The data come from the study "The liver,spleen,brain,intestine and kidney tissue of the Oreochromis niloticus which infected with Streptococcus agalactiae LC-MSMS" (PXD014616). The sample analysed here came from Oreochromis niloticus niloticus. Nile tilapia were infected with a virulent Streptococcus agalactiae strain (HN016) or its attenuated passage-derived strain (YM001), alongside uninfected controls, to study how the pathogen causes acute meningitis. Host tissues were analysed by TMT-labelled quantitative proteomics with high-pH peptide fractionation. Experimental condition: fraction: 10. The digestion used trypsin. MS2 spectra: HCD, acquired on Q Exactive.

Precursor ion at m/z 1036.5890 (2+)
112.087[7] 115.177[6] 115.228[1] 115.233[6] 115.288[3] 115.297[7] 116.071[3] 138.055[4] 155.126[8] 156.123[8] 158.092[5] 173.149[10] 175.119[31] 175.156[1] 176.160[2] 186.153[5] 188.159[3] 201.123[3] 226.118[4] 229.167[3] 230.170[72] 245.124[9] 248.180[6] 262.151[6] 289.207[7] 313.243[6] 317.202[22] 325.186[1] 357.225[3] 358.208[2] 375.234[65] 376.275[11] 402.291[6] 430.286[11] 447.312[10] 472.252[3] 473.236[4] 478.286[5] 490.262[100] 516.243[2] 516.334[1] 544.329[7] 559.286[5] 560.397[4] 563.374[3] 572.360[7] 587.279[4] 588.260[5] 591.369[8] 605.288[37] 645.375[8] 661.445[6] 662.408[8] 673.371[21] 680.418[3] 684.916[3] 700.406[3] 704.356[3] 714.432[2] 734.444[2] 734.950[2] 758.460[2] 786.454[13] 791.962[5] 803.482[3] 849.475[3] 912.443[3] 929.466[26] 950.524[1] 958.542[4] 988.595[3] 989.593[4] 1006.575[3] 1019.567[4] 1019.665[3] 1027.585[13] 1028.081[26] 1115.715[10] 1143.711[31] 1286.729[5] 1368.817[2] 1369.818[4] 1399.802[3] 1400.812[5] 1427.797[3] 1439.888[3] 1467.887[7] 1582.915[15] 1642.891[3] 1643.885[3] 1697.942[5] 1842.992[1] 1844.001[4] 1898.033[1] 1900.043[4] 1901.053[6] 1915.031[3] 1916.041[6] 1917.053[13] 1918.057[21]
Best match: (tmt)-SINELK(tmt)PQVN(deam)DLSR
Match probability: 99%
Calculated monoisotopic mass: 2071.1679 Da
Bond coverage: 12 of 13
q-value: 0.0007
Peak labels:
- y1, 175.119
- y2, 262.151
- y3, 375.234
- y4, 490.262
- y5, 605.288
- y6, 704.356
- y8, 929.466
- y9, 1286.729
- y10, 1399.802
- y10++, 700.406
- y12, 1642.891
- b1, 317.202
- b2, 430.286
- b3, 544.329
- b4, 673.371
- b5, 786.454
- b6, 1143.711
- b8, 1368.817
- b8++, 684.916
- b9, 1467.887
- b9++, 734.444
- b10, 1582.915
- b10++, 791.962
- b11, 1697.942
- b11++, 849.475
- y1-NH3, 158.092
- y2-NH3, 245.124
- y3-H2O, 357.225
- y3-NH3, 358.208
- y4-H2O, 472.252
- y4-NH3, 473.236
- y5-H2O, 587.279
- y5-NH3, 588.260
- y8-NH3, 912.443
- a1, 289.207
- a2, 402.291
- a3, 516.334
- a4, 645.375
- a5, 758.460
- a6, 1115.715
- a9, 1439.888
- prec-H2O++, 1027.585
- prec-NH3++, 1028.081
- int LS, 201.123
- int PQ, 226.118
- int PQV, 325.186
- int NELK(tmt), 714.432
- immonium R-NH3, 112.087
- cleaved tag, 230.170
- b9++ iso1, 734.950
- b8 iso1, 1369.818
- y10 iso1, 1400.812
- y12 iso1, 1643.885